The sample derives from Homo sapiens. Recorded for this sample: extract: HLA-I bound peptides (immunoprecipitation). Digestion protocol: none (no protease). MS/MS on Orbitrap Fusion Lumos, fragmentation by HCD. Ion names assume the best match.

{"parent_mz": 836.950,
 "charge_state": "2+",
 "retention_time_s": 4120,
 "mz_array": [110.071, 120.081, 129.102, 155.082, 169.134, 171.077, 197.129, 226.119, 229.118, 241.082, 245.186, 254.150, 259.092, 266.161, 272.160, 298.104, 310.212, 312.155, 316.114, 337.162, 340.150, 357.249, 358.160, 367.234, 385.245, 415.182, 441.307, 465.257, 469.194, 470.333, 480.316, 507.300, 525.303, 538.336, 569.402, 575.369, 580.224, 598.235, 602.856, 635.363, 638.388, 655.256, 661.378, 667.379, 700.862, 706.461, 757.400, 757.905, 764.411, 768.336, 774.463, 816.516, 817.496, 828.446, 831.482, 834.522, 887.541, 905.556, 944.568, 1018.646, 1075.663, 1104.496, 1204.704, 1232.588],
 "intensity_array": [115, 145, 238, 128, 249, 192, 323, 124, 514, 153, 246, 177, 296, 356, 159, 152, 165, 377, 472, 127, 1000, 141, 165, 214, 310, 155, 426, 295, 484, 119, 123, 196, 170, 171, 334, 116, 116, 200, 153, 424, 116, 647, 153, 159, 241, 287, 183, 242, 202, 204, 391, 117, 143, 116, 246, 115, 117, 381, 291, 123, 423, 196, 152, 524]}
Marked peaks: y2 (245.19); y4 (441.31); y5 (569.40); y6 (706.46); y7 (834.52); y8 (905.56); y9 (1018.65); y10 (1075.66); y10(2+) (538.34); y11 (1204.70); y11(2+) (602.86); y12(2+) (667.38); b2 (241.08); b3 (340.15); b4 (469.19); b5 (598.24); b6 (655.26); b7 (768.34); b10 (1104.50); b11 (1232.59); y7-NH3 (817.50); b5-H2O (580.22); a3 (312.16); PV-CO internal (169.13); PV internal (197.13); EV internal (229.12); EE internal (259.09); HK internal (266.16); EEG-H2O internal (298.10); PVL internal (310.21); EEG internal (316.11); AQH internal (337.16); EVE internal (358.16); VEEG internal (415.18); AQHK internal (465.26); immonium H (110.07)
Best match: [Gln->pyro-Glu]-QEVEEGLAQHKPVLL 0.99
Modified residues: cyclisation to pyroglutamate on the N-terminus
Molecular formula: C75H121N19O24
Protein: Alanine--glyoxylate aminotransferase (AGXT, P21549)
Protein's organism: Homo sapiens
Residues whose order the peaks leave open: Q1-E2, P12-V13